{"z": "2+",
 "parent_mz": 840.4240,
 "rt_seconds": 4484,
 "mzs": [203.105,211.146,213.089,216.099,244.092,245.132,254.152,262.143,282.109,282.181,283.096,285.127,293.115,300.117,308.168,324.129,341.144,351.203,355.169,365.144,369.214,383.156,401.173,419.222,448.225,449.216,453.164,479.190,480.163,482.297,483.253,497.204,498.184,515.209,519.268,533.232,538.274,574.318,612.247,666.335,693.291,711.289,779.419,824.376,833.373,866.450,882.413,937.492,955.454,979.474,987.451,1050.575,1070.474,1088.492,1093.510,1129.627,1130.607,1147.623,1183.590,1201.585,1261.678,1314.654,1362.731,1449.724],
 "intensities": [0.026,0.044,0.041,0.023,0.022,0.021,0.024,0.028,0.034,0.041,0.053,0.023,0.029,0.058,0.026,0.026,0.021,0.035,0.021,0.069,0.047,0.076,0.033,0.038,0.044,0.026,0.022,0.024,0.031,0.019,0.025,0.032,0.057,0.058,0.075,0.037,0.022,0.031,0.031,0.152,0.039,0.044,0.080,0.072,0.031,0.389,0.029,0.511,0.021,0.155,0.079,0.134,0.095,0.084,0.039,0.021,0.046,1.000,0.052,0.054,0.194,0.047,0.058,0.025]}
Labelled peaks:
y_3 448.225
y_4 519.268
y_5 666.335
y_6 779.419
y_7 866.450
y_8 937.492
y_9 1050.575
y_10 1147.623
y_10²⁺ 574.318
y_11 1261.678
y_12 1362.731
y_10-H2O 1129.627
y_10-NH3 1130.607
b_2-H2O 213.089
b_3-H2O 300.117
b_4-H2O 401.173
b_5-H2O 515.209
a_2 203.105
TN internal 216.099
PIA internal 282.181
PIAS internal 369.214
PIASI internal 482.297
Proposed peptide: ETSTNPIASIFAWSR (confidence 0.99)
Mods: none
Molecular formula: C75H114N20O24
Matched intensity: 64%
Order taken from the database: E1-S3, W13-R15

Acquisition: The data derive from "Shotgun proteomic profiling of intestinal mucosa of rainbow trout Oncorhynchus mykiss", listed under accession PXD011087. Sample organism: Oncorhynchus mykiss. Sample conditions: material: posterior intestinal mucosa; treatment: Yersinia ruckeri biotype 2 (A7959-11) bath exposure; time: 3 days post exposure; extract: FASP tryptic digest. The digest was prepared with trypsin. Which instrument? TripleTOF 5600.